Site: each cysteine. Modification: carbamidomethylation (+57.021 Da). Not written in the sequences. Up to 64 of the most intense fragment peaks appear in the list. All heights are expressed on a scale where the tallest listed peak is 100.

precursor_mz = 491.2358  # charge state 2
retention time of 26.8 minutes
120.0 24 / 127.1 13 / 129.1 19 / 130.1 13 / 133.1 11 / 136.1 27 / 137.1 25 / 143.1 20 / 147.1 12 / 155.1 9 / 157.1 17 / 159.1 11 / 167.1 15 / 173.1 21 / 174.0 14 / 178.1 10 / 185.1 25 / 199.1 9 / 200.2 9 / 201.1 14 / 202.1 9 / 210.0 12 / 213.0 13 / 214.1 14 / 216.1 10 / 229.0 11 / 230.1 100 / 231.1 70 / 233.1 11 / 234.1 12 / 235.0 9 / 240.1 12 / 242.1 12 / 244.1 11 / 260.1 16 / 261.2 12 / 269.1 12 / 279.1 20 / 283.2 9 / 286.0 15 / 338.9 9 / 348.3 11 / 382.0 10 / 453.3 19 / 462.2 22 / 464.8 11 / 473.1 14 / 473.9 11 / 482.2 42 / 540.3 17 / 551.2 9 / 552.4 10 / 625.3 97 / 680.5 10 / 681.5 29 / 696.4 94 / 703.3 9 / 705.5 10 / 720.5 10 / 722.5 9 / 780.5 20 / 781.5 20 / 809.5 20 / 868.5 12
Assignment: GDLAYNYR[Label:13C(6)15N(4)], probability 99%
Formula: C37[13C]6H62N8[15N]4O14
Calculated monoisotopic mass: 980.4591 Da
Mass error: -2.1 ppm
Intensity explained: 32%
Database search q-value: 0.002
Protein match: Protein disulfide-isomerase TMX3 (TMX3, Q96JJ7)
Organism: Homo sapiens
Identified fragments:
136.1: imm. Y
155.1: b2-H2O
167.1: y1-H2O
173.1: b2
185.1: y1
286.0: b3
348.3: y2
462.2: y3
482.2: parent-H2O^2+
625.3: y4
696.4: y5
809.5: y6

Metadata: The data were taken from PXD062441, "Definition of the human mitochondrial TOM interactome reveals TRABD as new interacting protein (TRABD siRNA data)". The sample analysed here came from Homo sapiens. Sample conditions: strain: HEK293 Flp-In T-REx; material: whole cell lysate; medium: SILAC DMEM high glucose with 10% dialyzed FBS; time: 72 h after siRNA transfection; silac mix: TRABD siRNA versus non-targeting siRNA. Protease used: trypsin. Spectra from Orbitrap Ascend, fragmentation method HCD. Low-resolution MS/MS; allow 0.5 m/z on fragment masses.